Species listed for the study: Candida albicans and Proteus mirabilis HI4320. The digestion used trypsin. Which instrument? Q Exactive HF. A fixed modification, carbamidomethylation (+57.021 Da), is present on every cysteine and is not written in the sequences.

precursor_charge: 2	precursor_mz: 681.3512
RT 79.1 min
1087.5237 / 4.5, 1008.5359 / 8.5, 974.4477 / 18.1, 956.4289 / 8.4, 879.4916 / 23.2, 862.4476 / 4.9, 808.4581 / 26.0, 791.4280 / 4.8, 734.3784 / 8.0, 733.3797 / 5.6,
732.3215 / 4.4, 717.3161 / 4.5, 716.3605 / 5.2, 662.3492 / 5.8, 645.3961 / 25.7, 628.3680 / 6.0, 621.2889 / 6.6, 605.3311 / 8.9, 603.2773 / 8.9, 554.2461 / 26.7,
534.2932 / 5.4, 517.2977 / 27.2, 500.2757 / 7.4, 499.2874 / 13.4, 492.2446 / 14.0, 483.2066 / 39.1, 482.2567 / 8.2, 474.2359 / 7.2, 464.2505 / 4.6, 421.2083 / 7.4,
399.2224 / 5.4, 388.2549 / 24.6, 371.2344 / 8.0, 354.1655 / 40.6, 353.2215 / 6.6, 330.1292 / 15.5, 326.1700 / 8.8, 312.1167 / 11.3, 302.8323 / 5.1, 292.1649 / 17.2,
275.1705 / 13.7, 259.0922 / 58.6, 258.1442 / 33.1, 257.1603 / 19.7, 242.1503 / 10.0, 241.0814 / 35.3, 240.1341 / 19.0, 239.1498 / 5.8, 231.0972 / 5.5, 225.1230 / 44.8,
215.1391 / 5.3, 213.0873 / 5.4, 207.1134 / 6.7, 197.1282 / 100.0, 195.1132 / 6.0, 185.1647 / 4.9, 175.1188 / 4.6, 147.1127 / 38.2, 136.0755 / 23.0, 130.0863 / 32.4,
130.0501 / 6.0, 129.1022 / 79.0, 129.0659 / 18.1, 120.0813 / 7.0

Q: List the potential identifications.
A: [-17.0265]-QIEEAYKELQK, probability 99%

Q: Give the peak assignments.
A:
* 147.11 = y(1)
* 275.17 = y(2)
* 388.25 = y(3)
* 517.30 = y(4)
* 645.40 = y(5)
* 808.46 = y(6)
* 879.49 = y(7)
* 1008.54 = y(8)
* 225.12 = b(2)
* 354.17 = b(3)
* 483.21 = b(4)
* 554.25 = b(5)
* 717.32 = b(6)
* 974.45 = b(8)
* 1087.52 = b(9)
* 129.10 = y(1)-H2O
* 130.09 = y(1)-NH3
* 257.16 = y(2)-H2O
* 258.14 = y(2)-NH3
* 499.29 = y(4)-H2O
* 500.28 = y(4)-NH3
* 628.37 = y(5)-NH3
* 791.43 = y(6)-NH3
* 207.11 = b(2)-H2O
* 956.43 = b(8)-H2O
* 197.13 = a(2)
* 326.17 = a(3)
* 231.10 = EE-CO internal
* 241.08 = EE-H2O internal
* 242.15 = LQ internal
* 259.09 = EE internal
* 292.16 = YK internal
* 312.12 = EEA-H2O internal
* 330.13 = EEA internal
* 421.21 = YKE internal
* 492.24 = EAYK internal
* 534.29 = YKEL internal
* 136.08 = immonium Y

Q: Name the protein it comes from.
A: Putrescine-binding periplasmic protein (potD, B4EYH9, Proteus mirabilis), residues 190 to 200.

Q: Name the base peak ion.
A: The identity of the m/z 197.1282 peak is a(2): the first 2 residues (QI), charge 1+, minus CO.

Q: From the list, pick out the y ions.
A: y1, y2, y3, y4, y5, y6, y7 and y8.

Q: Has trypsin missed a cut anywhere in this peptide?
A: 1 skipped, after K7.